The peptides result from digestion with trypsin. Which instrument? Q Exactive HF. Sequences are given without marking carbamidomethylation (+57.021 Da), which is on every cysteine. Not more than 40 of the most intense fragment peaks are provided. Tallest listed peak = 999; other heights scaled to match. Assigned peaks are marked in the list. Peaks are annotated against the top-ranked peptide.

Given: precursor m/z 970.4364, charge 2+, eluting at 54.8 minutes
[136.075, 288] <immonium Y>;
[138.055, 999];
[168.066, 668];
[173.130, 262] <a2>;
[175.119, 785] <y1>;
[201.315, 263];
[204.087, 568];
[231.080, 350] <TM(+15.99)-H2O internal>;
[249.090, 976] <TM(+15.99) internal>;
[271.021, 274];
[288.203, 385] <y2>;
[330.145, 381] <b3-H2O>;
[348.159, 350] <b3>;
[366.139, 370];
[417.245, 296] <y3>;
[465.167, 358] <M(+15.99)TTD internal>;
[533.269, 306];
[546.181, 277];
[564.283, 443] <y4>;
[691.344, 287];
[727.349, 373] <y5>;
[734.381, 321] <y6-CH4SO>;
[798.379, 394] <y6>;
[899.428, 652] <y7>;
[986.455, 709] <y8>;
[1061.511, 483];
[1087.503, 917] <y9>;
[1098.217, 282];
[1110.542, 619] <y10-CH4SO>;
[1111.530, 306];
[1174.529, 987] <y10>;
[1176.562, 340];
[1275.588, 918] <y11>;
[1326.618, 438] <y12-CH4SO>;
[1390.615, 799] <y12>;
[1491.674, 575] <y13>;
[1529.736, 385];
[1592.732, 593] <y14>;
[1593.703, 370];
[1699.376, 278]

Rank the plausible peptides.
VTM(+15.99)TTDTSTSTAYM(+15.99)ELR
Confidence: very high, 99%